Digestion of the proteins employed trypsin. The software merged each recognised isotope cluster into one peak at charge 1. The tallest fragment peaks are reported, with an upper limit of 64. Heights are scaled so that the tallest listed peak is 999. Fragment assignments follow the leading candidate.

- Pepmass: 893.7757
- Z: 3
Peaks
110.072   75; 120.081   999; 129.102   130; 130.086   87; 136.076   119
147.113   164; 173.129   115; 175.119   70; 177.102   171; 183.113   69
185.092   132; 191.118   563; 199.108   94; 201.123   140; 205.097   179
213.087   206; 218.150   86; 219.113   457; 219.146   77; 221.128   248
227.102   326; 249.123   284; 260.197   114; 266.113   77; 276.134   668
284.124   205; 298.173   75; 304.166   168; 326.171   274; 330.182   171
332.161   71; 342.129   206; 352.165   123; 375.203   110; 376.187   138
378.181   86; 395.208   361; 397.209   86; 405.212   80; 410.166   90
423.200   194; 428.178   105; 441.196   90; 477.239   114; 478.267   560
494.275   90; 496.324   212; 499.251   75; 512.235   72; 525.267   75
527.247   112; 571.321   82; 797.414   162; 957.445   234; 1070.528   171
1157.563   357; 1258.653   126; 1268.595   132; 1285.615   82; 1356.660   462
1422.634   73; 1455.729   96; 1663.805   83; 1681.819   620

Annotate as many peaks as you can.
147.113 (y1), 260.197 (y2), 496.324 (y4), 797.414 (y7), 957.445 (y8), 1070.528 (y9), 1157.563 (y10), 1285.615 (y11), 1356.660 (y12), 1455.729 (y13), 1681.819 (y15), 219.113 (b2), 276.134 (b3), 423.200 (b4), 129.102 (y1-H2O), 130.086 (y1-NH3), 1268.595 (y11-NH3), 1663.805 (y15-H2O), 191.118 (a2), 395.208 (a4), 173.129 (int(VT-CO)), 177.102 (int(FG-CO)), 183.113 (int(VT-H2O)), 185.092 (int(DP-CO)), 199.108 (int(PE-CO)), 201.123 (int(VT)), 205.097 (int(FG)), 213.087 (int(DP)), 221.128 (int(TF-CO)), 227.102 (int(PE)), 249.123 (int(TF)), 304.166 (int(GFV)), 326.171 (int(LDP)), 342.129 (int(DPE)), 352.165 (int(FGF)), 376.187 (int(FLD)), 397.209 (int(PEVA)), 405.212 (int(GFVT)), 441.196 (int(DPEV)), 525.267 (int(PEVAQ)), 110.072 (immonium H), 120.081 (immonium F)

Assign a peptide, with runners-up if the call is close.
#1 AFGFVTFLDPEVAQSLC[+57.0215]GEDHVIK (prob. 0.99)

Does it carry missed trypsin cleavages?
Count: 0.

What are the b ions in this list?
b2, b3 and b4.